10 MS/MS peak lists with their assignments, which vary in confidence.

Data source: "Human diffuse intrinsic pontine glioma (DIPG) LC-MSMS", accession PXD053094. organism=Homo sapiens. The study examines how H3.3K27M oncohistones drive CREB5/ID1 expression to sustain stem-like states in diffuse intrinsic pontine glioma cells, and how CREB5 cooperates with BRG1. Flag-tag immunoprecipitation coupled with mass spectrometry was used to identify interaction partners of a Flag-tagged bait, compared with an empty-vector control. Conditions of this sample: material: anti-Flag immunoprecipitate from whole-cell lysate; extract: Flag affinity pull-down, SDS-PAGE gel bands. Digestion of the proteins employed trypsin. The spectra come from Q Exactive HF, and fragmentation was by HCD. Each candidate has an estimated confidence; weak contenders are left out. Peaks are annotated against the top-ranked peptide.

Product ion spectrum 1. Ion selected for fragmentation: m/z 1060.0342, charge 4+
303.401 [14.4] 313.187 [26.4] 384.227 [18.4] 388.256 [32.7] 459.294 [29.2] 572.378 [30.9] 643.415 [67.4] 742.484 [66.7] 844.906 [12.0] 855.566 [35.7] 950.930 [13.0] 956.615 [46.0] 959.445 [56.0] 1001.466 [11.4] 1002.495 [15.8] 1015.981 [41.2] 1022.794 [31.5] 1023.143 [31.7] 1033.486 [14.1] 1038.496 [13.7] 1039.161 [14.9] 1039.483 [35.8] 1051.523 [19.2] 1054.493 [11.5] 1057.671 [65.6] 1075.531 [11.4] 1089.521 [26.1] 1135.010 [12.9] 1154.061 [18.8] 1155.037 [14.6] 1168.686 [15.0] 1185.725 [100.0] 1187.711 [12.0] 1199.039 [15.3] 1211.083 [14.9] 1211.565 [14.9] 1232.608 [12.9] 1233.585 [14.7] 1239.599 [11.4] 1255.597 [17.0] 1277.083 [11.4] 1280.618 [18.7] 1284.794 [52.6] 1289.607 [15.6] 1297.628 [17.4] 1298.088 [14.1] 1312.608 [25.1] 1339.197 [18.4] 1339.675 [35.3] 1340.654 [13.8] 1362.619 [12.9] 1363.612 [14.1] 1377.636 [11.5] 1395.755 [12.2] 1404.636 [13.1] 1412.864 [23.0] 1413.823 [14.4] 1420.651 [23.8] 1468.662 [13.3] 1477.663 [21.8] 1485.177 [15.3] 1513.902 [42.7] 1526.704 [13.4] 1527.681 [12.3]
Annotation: 388.256 (y4), 459.294 (y5), 572.378 (y6), 643.415 (y7), 742.484 (y8), 855.566 (y9), 956.615 (y10), 1057.671 (y11), 1185.725 (y12), 1284.794 (y13), 1412.864 (y14), 1513.902 (y15), 313.187 (b3), 384.227 (b4), 844.906 (b15²⁺), 959.445 (b17²⁺), 1015.981 (b18²⁺), 1089.521 (b19²⁺), 1211.565 (b21²⁺), 1362.619 (b24²⁺), 1526.704 (b27²⁺), 1340.654 (b37³⁺), 1168.686 (y12-NH3), 950.930 (b17-NH3²⁺), 1404.636 (b25-NH3²⁺), 1468.662 (b26-NH3²⁺)
Proposed sequence: AIQAYGM[Oxidation]KPHDIFEANDLFEN[Deamidated]GNMTQVQTTLVALAGLAK
Match probability: 90%
Alternatives: AIQAYGM[Oxidation]KPHDIFEANDLFENGN[Deamidated]MTQVQTTLVALAGLAK, probability 5%
Mass error: +4.8 ppm | Backbone bonds with an ion: 20 of 38 | From protein: Calponin-3 (CNN3, Q15417) | Protein positions: 92-130

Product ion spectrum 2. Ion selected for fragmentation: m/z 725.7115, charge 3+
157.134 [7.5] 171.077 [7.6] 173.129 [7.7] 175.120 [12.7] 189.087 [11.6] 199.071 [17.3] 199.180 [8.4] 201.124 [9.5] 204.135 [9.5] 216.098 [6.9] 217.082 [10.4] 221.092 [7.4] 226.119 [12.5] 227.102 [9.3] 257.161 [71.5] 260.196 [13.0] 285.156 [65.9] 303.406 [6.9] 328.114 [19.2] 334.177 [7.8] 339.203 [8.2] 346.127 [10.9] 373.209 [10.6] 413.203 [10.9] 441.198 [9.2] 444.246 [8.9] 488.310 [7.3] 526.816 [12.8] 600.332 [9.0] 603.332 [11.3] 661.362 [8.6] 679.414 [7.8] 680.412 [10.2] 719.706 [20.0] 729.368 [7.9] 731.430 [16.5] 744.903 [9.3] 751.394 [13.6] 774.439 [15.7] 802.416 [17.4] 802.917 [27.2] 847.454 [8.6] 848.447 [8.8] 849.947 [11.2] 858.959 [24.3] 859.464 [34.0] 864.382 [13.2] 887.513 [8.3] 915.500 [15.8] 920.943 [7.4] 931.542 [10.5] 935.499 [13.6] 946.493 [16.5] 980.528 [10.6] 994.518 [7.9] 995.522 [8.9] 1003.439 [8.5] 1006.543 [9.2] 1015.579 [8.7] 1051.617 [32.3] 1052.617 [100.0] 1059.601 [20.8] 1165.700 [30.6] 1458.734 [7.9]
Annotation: 260.196 (y2), 488.310 (y4), 603.332 (y5), 731.430 (y6), 931.542 (y8), 1059.601 (y10), 802.416 (y14²⁺), 858.959 (y15²⁺), 915.500 (y16²⁺), 217.082 (b2), 346.127 (b3), 1003.439 (b8), 849.947 (y15-H2O²⁺), 199.071 (b2-H2O), 328.114 (b3-H2O), 441.198 (b4-H2O), 189.087 (a2), 719.706 (precursor-H2O³⁺), 216.098 (int(GAS)), 444.246 (int(SLKD)), 802.917 (y14²⁺+i), 859.464 (y15²⁺+i)
Proposed sequence: ESEIIDFFLGASLKDEVLK with a sodium ion in place of a proton (+21.982 Da); the site is not settled
Match probability: 90%
From protein: Small ribosomal subunit protein uS5 (RPS2, P15880) | Protein positions: 90-108

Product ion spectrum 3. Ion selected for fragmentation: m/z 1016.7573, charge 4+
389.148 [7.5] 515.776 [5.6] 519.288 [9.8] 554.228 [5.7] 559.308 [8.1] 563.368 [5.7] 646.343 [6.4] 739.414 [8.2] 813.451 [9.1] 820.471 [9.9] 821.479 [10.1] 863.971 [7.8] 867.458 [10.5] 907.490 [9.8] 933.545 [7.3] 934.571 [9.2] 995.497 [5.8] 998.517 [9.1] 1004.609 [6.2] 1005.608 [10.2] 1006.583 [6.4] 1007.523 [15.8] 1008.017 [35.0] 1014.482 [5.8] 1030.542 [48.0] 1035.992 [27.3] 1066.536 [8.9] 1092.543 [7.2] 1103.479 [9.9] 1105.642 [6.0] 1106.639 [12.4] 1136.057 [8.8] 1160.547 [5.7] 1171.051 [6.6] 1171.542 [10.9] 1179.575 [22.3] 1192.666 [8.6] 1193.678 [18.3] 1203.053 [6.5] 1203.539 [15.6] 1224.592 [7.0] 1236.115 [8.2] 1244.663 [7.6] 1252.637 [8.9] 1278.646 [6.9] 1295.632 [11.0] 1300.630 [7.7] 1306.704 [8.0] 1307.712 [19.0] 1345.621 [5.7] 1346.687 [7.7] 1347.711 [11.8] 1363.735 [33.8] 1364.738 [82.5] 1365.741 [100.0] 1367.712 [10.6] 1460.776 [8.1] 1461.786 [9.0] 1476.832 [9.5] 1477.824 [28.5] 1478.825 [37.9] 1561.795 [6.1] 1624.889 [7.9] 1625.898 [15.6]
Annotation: nothing assigned
Proposed sequence: no peptide assigned

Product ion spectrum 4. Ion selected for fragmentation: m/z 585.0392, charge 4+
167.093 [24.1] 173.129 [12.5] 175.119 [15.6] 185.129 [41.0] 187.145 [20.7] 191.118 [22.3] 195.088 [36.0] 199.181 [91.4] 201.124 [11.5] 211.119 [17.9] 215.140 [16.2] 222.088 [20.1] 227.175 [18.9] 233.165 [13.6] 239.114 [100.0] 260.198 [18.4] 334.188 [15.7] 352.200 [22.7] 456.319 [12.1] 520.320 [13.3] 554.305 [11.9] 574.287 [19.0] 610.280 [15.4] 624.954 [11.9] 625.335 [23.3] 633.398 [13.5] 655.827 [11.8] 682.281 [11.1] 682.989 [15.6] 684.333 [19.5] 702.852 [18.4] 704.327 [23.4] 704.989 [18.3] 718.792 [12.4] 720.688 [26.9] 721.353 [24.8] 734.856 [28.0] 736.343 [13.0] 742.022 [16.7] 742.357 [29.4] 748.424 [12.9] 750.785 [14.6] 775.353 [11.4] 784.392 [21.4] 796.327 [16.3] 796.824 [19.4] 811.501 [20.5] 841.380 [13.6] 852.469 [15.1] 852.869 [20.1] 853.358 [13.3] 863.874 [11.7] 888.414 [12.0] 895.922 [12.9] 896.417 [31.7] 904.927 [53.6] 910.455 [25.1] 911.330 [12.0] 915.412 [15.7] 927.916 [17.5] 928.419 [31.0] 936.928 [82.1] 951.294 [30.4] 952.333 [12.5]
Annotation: 260.198 (y2), 187.145 (y3²⁺), 520.320 (y4), 633.398 (y5), 748.424 (y6), 888.414 (y15²⁺), 936.928 (y16²⁺), 704.327 (y18³⁺), 742.022 (y19³⁺), 227.175 (b2), 852.869 (b15²⁺), 456.319 (y4-CH4SO), 927.916 (y16-H2O²⁺), 928.419 (y16-NH3²⁺), 199.181 (a2), 334.188 (int(ITH-H2O)), 352.200 (int(ITH)), 742.357 (y19³⁺+i)
Proposed sequence: IITHPNFNGNTLDNDIM[Oxidation]LIK + a potassium ion in place of a proton (+37.956 Da) (site open)
Match probability: 40%

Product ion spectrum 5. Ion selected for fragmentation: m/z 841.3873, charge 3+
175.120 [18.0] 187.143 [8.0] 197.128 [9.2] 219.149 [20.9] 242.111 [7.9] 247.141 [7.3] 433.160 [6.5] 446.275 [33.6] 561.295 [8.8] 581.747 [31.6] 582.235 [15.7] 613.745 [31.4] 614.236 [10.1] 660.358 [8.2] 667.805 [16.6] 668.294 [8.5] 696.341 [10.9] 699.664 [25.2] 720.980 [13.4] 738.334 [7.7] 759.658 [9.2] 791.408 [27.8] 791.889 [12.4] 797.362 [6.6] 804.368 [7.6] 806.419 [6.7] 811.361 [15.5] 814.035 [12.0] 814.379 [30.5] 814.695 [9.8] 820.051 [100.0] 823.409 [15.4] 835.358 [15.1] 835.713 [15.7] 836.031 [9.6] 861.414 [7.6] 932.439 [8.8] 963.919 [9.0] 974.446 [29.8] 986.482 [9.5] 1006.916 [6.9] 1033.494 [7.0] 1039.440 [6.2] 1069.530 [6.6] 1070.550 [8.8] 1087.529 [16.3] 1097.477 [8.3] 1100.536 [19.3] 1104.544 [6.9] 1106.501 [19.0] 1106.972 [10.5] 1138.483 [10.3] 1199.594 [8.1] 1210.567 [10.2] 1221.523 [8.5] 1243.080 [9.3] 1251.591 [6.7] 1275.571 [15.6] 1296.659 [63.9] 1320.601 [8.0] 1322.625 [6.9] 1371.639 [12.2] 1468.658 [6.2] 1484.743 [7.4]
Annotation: 175.120 (y1), 446.275 (y4), 561.295 (y5), 660.358 (y6), 986.482 (y8), 1100.536 (y9), 1199.594 (y10), 1296.659 (y11), 797.362 (y14²⁺), 1138.483 (y20²⁺), 247.141 (b2), 613.745 (b11²⁺), 806.419 (y7-NH3), 1106.501 (y20-CH4SO²⁺), 219.149 (a2), 820.051 (precursor-CH4SO³⁺), 835.713 (precursor-NH3³⁺)
Proposed sequence: FVDGLM[Oxidation]IHSGDPVNYYVDTAVR + a calcium ion in place of two protons (+37.947 Da) (site open)
Match probability: 40%

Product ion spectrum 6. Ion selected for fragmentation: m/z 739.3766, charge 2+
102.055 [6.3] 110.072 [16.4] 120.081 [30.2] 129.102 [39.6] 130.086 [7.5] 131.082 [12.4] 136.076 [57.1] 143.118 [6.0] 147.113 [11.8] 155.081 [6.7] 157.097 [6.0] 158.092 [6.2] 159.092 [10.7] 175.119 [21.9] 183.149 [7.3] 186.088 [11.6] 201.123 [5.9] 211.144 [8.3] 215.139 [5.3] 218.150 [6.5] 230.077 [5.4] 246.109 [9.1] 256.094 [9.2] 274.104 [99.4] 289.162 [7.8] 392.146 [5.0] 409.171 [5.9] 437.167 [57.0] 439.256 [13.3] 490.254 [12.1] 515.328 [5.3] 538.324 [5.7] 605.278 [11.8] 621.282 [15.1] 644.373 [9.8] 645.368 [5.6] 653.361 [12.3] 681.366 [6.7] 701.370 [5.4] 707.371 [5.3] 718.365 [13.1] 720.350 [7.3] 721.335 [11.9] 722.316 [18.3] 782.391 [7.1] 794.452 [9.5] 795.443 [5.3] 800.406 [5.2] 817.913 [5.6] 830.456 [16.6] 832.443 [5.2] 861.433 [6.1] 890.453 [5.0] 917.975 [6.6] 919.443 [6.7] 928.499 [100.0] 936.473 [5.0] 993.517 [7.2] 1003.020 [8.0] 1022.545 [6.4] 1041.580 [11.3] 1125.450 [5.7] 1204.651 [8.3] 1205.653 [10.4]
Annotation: 147.113 (y1), 490.254 (y4), 605.278 (y5), 718.365 (y6), 928.499 (y8), 1041.580 (y9), 1204.651 (y10), 274.104 (b2), 437.167 (b3), 129.102 (y1-H2O), 130.086 (y1-NH3), 256.094 (b2-H2O), 131.082 (a1), 246.109 (a2), 409.171 (a3), 183.149 (int(IP-CO)), 211.144 (int(IP)), 439.256 (int(PLLD)), 538.324 (int(PLLDV)), 102.055 (immonium E), 136.076 (immonium Y), 1205.653 (y10+i)
Proposed sequence: [Carbamidomethyl]-TDYIPLLDVDEK
Match probability: 75%

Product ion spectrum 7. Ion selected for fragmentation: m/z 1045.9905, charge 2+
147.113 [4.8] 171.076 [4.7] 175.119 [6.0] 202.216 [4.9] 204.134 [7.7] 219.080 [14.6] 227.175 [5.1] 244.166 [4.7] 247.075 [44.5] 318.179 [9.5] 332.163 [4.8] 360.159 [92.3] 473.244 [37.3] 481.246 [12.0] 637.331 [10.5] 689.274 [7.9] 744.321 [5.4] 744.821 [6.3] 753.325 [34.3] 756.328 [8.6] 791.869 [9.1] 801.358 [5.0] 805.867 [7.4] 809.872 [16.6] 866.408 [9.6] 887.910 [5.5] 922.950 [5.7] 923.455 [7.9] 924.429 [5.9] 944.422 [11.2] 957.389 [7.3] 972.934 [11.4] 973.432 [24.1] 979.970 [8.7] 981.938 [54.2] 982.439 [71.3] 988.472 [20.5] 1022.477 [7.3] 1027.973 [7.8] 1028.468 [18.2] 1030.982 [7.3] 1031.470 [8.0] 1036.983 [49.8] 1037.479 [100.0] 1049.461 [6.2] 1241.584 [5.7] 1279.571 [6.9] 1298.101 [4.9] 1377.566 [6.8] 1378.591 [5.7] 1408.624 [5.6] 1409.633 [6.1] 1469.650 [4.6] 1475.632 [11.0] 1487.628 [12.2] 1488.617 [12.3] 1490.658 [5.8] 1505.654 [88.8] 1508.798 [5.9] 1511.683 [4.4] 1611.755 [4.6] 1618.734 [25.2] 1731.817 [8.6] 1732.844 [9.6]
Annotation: 147.113 (y1), 204.134 (y2), 318.179 (y3), 481.246 (y4), 637.331 (y6), 1241.584 (y12), 1505.654 (y14), 753.325 (y14²⁺), 1618.734 (y15), 809.872 (y15²⁺), 1731.817 (y16), 866.408 (y16²⁺), 922.950 (y17²⁺), 988.472 (y18²⁺), 247.075 (b2), 360.159 (b3), 473.244 (b4), 1511.683 (b14), 1487.628 (y14-H2O), 1488.617 (y14-NH3), 744.321 (y14-H2O²⁺), 744.821 (y14-NH3²⁺), 801.358 (y15-NH3²⁺), 979.970 (y18-NH3²⁺), 219.080 (a2), 332.163 (a3), 1036.983 (precursor-H2O²⁺), 1037.479 (precursor-NH3²⁺), 227.175 (int(II)), 923.455 (y17²⁺+i)
Proposed sequence: DMIILPEMVGSMVGVYNGK, carrying a potassium ion in place of a proton (+37.956 Da) at an undetermined site
Match probability: 90%
From protein: Small ribosomal subunit protein uS19 (RPS15, P62841) | Protein positions: 82-100

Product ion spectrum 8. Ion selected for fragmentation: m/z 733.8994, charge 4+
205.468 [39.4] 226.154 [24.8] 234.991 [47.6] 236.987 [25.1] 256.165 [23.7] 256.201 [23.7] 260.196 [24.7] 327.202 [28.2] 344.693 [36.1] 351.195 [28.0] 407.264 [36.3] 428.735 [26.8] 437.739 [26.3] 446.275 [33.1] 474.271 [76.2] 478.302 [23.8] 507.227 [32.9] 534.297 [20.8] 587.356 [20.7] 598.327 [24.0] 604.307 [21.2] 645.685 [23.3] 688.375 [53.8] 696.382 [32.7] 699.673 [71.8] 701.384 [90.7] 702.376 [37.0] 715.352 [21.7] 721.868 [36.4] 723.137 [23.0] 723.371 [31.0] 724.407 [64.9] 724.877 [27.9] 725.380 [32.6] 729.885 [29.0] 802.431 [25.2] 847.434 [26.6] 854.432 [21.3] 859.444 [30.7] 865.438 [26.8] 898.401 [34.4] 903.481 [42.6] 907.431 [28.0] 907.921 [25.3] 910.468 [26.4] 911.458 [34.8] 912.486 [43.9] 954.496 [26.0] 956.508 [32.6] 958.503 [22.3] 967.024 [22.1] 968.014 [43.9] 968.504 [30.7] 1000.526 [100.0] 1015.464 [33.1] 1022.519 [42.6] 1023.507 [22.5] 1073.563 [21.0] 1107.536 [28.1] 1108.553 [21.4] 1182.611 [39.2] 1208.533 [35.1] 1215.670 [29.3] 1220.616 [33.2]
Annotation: 701.384 (y6), 351.195 (y6²⁺), 802.431 (y7), 903.481 (y8), 1000.526 (y9), 859.444 (y15²⁺), 1073.563 (y19²⁺), 865.438 (y23³⁺), 226.154 (b2), 688.375 (b6), 344.693 (b6²⁺), 437.739 (b8²⁺), 1215.670 (b11), 910.468 (b16²⁺), 967.024 (b17²⁺), 1182.611 (y21-H2O²⁺), 534.297 (b5-NH3), 428.735 (b8-H2O²⁺), 958.503 (b17-NH3²⁺)
Proposed sequence: KPLPDHVSIVEPKDEILPTTPISEQK plus a sodium ion in place of a proton (+21.982 Da), site not determined
Match probability: 40%

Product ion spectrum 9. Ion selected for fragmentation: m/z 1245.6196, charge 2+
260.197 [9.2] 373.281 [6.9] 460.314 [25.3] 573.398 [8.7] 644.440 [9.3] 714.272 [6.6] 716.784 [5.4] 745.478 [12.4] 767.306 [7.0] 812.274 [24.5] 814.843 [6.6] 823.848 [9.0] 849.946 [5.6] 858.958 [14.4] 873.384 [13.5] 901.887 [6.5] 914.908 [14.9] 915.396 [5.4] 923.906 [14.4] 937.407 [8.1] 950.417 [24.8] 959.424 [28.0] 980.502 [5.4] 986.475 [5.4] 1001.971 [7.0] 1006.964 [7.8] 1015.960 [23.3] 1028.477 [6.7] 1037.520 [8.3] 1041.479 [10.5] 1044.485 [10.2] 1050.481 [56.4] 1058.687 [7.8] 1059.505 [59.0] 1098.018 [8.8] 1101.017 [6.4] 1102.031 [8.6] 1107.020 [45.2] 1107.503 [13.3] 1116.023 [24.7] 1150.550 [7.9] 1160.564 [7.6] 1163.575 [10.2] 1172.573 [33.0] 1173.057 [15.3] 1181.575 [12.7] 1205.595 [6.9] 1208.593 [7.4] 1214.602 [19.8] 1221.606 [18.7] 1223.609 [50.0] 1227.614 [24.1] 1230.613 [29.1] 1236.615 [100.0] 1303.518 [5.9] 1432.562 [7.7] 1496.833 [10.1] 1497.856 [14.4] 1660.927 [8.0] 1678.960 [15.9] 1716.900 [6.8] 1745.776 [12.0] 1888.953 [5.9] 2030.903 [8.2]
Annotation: 260.197 (y2), 373.281 (y3), 460.314 (y4), 573.398 (y5), 644.440 (y6), 745.478 (y7), 1058.687 (y10), 1496.833 (y14), 1716.900 (y16), 858.958 (y16²⁺), 1888.953 (y18), 980.502 (y19²⁺), 1160.564 (y23²⁺), 937.407 (b10), 1432.562 (b15), 1745.776 (b18), 2030.903 (b21), 849.946 (y16-H2O²⁺), 1236.615 (precursor-H2O²⁺)
Proposed sequence: AVSDASAGDYGSAIETLVTAISLIK plus a calcium ion in place of two protons (+37.947 Da), site not determined
Match probability: 90%
From protein: Cleavage and polyadenylation specificity factor subunit 6 (CPSF6, Q16630) | Protein positions: 432-456

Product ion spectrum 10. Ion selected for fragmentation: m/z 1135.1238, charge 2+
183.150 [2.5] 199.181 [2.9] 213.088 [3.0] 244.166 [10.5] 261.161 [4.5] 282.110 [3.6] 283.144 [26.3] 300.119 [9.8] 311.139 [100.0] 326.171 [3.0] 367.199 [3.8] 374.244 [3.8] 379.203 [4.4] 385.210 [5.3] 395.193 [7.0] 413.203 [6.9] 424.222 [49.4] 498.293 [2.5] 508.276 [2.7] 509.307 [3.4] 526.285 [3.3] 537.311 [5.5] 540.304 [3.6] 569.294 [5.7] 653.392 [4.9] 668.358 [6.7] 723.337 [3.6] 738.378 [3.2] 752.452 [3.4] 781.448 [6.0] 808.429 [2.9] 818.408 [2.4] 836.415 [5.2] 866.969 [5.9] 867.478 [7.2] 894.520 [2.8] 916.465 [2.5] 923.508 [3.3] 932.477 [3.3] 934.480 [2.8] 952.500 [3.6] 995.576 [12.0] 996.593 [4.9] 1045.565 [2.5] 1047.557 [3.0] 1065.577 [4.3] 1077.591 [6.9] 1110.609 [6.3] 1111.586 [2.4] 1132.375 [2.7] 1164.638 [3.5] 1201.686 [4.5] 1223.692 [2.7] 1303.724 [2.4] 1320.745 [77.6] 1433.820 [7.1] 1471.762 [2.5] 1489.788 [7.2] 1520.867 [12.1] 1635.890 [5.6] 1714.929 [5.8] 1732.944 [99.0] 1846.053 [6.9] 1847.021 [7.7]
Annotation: 244.166 (y2), 569.294 (y5), 668.358 (y6), 781.448 (y7), 894.520 (y8), 995.576 (y9), 1110.609 (y10), 1223.692 (y11), 1320.745 (y12), 1433.820 (y13), 1520.867 (y14), 1635.890 (y15), 1732.944 (y16), 866.969 (y16²⁺), 1846.053 (y17), 923.508 (y17²⁺), 311.139 (b2), 424.222 (b3), 537.311 (b4), 836.415 (b7), 1303.724 (y12-NH3), 1714.929 (y16-H2O), 818.408 (b7-H2O), 283.144 (a2), 808.429 (a7), 213.088 (int(PD)), 261.161 (int(FI)), 282.110 (int(PDS-H2O)), 300.119 (int(PDS)), 326.171 (int(LPD)), 374.244 (int(FIL)), 413.203 (int(LPDS)), 540.304 (int(PLDTL)), 653.392 (int(PLDTLL)), 867.478 (y16²⁺+i)
Proposed sequence: YFILPDSLPLDTLLVD[Dehydrated]VEPK
Match probability: 65%
Alternatives: YFILPDSLPLDTLLVDVE[Dehydrated]PK, probability 25%
From protein: Small nuclear ribonucleoprotein Sm D1 (SNRPD1, P62314) | Protein positions: 67-86